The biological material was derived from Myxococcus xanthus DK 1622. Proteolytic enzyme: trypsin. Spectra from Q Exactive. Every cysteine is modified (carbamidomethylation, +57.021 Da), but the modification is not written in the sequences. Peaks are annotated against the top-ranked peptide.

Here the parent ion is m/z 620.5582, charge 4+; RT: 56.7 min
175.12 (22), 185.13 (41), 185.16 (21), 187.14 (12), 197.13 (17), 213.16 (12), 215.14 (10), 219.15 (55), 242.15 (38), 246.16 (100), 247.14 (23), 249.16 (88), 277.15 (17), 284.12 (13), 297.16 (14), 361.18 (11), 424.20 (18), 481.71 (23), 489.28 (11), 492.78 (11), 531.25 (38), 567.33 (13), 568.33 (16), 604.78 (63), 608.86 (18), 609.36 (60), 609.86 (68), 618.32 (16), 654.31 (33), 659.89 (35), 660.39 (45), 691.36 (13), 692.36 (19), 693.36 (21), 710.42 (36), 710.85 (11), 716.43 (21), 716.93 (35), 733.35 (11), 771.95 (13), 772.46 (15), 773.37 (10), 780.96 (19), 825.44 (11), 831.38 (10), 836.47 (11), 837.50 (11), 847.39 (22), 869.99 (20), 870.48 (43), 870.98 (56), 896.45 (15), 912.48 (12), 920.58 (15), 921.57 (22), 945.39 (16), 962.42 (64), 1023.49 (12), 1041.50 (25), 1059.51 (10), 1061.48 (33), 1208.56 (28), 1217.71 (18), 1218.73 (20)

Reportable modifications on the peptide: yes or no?
Negative.

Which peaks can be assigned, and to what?
175.12 → y1
246.16 → y2
361.18 → y3
489.28 → y4
618.32 → y5
733.35 → y6
847.39 → y7
424.20 → y7^2+
962.42 → y8
481.71 → y8^2+
1061.48 → y9
531.25 → y9^2+
1208.56 → y10
604.78 → y10^2+
654.31 → y11^2+
710.85 → y12^2+
277.15 → b2
1059.51 → b9
945.39 → y8-17
1041.50 → b9-18
249.16 → a2

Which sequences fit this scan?
YILNHSETTLVFVDNDEKDAR, confident, 99%

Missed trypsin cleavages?
It contains 1, located after K18.

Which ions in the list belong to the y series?
y1, y2, y3, y4, y5, y6, y7, y8, y9, y10, y11 and y12.

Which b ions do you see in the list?
b2 and b9.

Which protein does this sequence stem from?
Long-chain-fatty-acid--CoA ligase (MXAN_2959, Q1D855), residues 111 to 131.